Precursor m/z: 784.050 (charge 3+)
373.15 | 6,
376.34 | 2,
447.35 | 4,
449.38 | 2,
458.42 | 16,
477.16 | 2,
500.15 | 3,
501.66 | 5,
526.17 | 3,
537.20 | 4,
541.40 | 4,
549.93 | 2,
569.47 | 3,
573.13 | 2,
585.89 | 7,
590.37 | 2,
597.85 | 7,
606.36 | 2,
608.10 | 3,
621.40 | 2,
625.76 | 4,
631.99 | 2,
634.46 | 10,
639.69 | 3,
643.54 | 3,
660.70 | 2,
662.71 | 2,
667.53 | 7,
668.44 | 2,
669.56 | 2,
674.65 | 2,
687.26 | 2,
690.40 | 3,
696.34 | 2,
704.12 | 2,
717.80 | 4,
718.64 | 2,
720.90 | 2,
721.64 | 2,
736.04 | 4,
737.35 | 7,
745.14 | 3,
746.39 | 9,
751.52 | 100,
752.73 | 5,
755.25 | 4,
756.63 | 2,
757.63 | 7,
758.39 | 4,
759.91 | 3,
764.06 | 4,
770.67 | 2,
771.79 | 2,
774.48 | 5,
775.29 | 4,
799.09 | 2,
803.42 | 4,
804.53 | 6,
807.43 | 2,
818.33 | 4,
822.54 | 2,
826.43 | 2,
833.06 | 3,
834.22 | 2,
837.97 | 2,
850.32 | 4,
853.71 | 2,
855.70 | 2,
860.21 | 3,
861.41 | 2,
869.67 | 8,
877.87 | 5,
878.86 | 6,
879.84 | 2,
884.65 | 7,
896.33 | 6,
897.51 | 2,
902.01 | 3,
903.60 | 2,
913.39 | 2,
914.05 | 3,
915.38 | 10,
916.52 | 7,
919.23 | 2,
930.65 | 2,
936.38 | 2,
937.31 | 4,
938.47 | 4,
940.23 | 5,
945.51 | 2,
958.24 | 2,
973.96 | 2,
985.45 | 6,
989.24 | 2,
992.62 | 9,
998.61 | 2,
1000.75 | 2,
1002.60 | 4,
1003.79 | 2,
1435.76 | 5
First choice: [TMT6plex]-SPFEIIS[Phospho]PPASPPEMTGQR
Chance of being right: 98%
Modifications: a TMT 6/10/11-plex tag on the N-terminus and phosphorylation on S7
Calculated mass: 2349.1279 Da
Share of listed intensity explained: 37%
Bond coverage: 8 of 18
From protein: Microtubule-associated protein 1A (Map1a, Q9QYR6)
Position in protein: 1762-1780
Protein's organism: Mus musculus
Ions assigned: y8^2 at 458.42 | y10^2 at 537.20 | y11^2 at 585.89 | y12^2 at 634.46 | b4 at 690.40 | precursor-98^3 at 751.52 | y14^2 at 774.48 | b5 at 803.42 | y7 at 818.33 | y8 at 915.38 | y9 at 1002.60 | y9 13C at 1003.79 | b11 at 1435.76

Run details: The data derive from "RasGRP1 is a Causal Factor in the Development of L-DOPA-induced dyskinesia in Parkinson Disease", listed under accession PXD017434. The material is from Mus musculus. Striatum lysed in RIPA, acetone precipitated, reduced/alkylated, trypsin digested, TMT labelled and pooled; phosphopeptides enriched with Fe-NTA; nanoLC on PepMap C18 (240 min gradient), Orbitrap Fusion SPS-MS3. Protease used: trypsin. The instrument in this experiment was Orbitrap Fusion; ions were fragmented by CID. The fragment scans are low resolution (about ±0.5 m/z).